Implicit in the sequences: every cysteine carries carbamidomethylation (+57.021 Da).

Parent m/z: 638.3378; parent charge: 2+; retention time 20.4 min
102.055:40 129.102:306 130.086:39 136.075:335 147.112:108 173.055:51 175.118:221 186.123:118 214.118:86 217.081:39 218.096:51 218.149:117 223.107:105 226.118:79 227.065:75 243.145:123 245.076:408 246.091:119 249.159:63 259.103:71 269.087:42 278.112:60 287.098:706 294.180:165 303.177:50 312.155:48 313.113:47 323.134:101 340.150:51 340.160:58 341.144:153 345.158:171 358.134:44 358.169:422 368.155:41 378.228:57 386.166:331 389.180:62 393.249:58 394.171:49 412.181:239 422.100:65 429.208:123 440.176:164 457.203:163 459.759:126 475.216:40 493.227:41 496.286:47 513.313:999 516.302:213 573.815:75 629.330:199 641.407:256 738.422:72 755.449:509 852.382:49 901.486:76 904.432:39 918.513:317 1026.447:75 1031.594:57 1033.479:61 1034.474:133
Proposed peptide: EDLYNKPIQR, firm
Modified residues: none
Chemical formula: C56H90N16O18
Explained intensity: 47%
Bonds covered: 8 of 9
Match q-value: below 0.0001
Protein match: Translation elongation factor 2-like (LOC116294198, A0A6P8HY58)
Residues whose order the peaks leave open: P7-I8
Annotation: y1 at 175.118; y2 at 303.177; y4 at 513.313; y5 at 641.407; y6 at 755.449; y6²⁺ at 378.228; y7 at 918.513; y7²⁺ at 459.759; y8 at 1031.594; y8²⁺ at 516.302; y9²⁺ at 573.815; b2 at 245.076; y4-NH3 at 496.286; y6-NH3 at 738.422; y7-NH3 at 901.486; b2-H2O at 227.065; b3-H2O at 340.150; a1 at 102.055; a2 at 217.081; precursor-H2O²⁺ at 629.330; int NK at 243.145; int YN at 278.112; imm Y at 136.075

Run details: The sample analysed here came from Actinia fragacea. The sample: material: nematocysts; extract: SDT buffer protein extract, trypsin digest. The peptides result from digestion with trypsin. Acquisition was done on Q Exactive HF.